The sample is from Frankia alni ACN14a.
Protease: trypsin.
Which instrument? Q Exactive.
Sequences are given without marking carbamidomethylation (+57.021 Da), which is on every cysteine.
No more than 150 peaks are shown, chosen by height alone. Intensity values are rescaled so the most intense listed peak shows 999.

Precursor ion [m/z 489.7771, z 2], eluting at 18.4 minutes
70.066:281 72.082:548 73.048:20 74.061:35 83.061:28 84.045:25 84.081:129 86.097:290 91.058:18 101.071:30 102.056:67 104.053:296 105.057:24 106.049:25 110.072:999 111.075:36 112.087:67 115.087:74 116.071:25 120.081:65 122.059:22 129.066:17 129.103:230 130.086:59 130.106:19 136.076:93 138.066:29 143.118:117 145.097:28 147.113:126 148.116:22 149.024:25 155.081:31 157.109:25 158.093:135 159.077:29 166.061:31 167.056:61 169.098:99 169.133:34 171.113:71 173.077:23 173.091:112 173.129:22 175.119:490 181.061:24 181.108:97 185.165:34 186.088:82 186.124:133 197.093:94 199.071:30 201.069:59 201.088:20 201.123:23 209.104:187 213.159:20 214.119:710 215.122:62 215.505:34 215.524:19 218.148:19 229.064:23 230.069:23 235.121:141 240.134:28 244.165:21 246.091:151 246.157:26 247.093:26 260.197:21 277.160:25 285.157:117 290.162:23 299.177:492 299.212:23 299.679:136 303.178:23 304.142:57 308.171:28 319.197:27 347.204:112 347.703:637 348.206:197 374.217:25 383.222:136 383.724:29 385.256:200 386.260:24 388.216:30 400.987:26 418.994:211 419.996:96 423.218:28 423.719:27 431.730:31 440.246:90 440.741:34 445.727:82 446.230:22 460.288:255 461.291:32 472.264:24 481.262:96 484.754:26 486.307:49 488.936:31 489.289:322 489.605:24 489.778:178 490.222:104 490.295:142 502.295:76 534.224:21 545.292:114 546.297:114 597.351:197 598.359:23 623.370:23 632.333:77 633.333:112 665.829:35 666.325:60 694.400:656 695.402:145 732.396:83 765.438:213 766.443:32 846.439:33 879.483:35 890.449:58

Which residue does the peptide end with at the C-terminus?
Arginine (R).

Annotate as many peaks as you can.
175.119 is y1 +R | 246.157 is y2 +A | 347.204 is y3 +T | 460.288 is y4 +L | 597.351 is y5 +H | 299.177 is y5²⁺ | 694.400 is y6 +P | 347.703 is y6²⁺ | 765.438 is y7 +A | 383.222 is y7²⁺ | 879.483 is y8 +N | 440.246 is y8²⁺ | 214.119 is b2 +VN | 285.157 is b3 +A | 157.109 is y1-H2O | 158.093 is y1-NH3 | 374.217 is y7-H2O²⁺ | 431.730 is y8-NH3²⁺ | 197.093 is b2-NH3 | 308.171 is b6-NH3²⁺ | 186.124 is a2 | 481.262 is precursor-NH3²⁺ | 489.778 is precursor²⁺ | 145.097 is internal TA-CO | 155.081 is internal TA-H2O | 169.098 is internal AP | 173.091 is internal TA | 186.088 is internal NA | 235.121 is internal PH | 348.206 is internal PHL | 70.066 is imm. P | 72.082 is imm. V | 74.061 is imm. T | 86.097 is imm. L/I | 110.072 is imm. H | 112.087 is imm. R-NH3 | 111.075 is imm. H+i | 215.122 is b2+i | 299.679 is y5²⁺+i | 383.724 is y7²⁺+i | 461.291 is y4+i | 598.359 is y5+i | 695.402 is y6+i | 766.443 is y7+i

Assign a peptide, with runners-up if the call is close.
* VNAPHLTAR, probability 0.99

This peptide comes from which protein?
Two-component system response regulator (FRAAL1751, Q0RPX6), residues 145 to 153.

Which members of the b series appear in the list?
b2 and b3.

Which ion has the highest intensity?
The signal at m/z 110.072 corresponds to imm. H, namely the immonium ion of histidine.

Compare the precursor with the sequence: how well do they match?
Theoretical m/z 489.7776; mass error -1.0 ppm.